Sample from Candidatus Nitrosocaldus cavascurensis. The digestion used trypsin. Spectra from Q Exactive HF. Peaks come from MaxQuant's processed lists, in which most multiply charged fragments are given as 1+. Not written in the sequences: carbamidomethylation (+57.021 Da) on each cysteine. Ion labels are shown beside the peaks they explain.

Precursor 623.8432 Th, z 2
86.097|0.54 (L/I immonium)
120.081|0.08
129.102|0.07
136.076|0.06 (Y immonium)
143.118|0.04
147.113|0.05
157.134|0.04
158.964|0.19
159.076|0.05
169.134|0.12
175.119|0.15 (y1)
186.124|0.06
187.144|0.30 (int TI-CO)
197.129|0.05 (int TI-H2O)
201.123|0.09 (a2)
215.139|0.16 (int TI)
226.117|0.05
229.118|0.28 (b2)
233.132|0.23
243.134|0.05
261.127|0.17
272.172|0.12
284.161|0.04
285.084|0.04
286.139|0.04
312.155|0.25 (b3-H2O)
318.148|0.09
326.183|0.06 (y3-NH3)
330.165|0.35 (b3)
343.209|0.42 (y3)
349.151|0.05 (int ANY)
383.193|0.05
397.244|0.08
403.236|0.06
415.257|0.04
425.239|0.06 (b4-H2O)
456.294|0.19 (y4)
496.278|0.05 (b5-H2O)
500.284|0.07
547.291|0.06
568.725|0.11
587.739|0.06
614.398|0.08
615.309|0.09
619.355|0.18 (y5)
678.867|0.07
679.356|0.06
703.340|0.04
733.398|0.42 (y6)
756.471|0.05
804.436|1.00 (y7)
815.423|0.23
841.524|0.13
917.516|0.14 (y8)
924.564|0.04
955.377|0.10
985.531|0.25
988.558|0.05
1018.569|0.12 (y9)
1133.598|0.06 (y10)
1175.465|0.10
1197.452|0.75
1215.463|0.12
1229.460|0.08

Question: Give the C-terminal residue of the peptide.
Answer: Arginine [R].

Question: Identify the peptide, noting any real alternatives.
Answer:
  LDTIANYIPAR 99%

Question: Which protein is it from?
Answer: Probable cobalamin biosynthesis protein CobD (cobD, A0A2K5ANX5), residues 212 to 222.

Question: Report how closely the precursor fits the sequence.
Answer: By calculation the m/z is 623.8431, which means an error of +0.1 ppm.

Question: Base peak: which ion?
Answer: m/z 804.436 corresponds to y7, i.e. the last 7 residues (ANYIPAR), charge 1+.

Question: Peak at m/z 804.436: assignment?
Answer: What appears at m/z 804.436 is y7, namely the last 7 residues (ANYIPAR), charge 1+.